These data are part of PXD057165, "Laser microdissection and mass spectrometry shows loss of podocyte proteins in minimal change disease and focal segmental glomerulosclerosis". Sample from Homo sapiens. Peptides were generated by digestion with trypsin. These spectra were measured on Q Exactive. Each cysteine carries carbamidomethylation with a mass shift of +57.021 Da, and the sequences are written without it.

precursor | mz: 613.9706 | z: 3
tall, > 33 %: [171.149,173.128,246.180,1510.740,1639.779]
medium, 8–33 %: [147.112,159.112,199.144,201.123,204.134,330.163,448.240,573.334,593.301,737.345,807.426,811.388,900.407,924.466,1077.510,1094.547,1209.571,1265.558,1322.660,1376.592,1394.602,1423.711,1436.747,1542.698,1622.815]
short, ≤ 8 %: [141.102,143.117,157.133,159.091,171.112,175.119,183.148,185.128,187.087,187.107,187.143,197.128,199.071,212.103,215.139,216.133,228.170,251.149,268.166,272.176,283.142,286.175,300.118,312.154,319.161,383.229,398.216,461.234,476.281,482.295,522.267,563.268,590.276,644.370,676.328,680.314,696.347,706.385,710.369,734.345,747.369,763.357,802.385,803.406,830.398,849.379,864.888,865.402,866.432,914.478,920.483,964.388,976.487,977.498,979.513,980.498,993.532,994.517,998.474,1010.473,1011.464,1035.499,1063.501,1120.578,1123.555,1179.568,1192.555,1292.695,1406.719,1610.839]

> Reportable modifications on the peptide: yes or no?
Yes, deamidation on N12.

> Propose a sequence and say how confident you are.
SIESTLDDLFRN(deam)SDVK, 98%

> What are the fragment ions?
173.13 is a2; 1639.78 is y14; 1510.74 is y13; 246.18 is y2; 1209.57 is y10; 1322.66 is y11; 201.12 is b2; 1423.71 is y12; 1094.55 is y9; 147.11 is y1; 811.39 is y14-H2O^2; 448.24 is y4; 1077.51 is y9-NH3; 330.16 is b3; 1192.56 is y10-NH3; 215.14 is internal TL; 187.14 is internal TL-CO; 979.51 is y8; 866.43 is y7; 563.27 is y5; 228.17 is y2-H2O; 197.13 is internal TL-H2O; 312.15 is b3-H2O